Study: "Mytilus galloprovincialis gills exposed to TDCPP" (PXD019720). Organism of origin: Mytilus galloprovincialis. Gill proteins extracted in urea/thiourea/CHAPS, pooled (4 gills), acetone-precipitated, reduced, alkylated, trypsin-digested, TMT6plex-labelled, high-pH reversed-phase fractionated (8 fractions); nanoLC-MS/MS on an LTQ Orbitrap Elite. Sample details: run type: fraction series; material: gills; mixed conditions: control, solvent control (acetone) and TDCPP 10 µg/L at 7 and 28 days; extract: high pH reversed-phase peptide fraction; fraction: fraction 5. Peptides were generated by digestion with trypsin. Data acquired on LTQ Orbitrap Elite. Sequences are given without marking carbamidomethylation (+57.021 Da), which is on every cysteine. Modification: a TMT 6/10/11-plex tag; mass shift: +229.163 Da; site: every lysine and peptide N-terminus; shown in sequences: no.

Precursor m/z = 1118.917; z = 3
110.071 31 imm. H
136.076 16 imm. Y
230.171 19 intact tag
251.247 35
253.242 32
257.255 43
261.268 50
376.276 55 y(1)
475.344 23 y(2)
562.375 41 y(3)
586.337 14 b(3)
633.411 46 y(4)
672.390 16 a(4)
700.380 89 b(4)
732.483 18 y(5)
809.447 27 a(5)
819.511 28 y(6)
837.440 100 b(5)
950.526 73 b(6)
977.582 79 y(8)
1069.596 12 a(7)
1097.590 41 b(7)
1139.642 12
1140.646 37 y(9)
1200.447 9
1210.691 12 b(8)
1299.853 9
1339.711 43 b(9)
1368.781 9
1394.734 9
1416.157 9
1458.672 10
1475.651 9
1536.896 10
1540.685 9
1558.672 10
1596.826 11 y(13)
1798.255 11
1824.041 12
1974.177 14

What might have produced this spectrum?
DIQNHLFIEAGQYNDNLYGTSVASVK
Match confidence: confident
Other candidates: none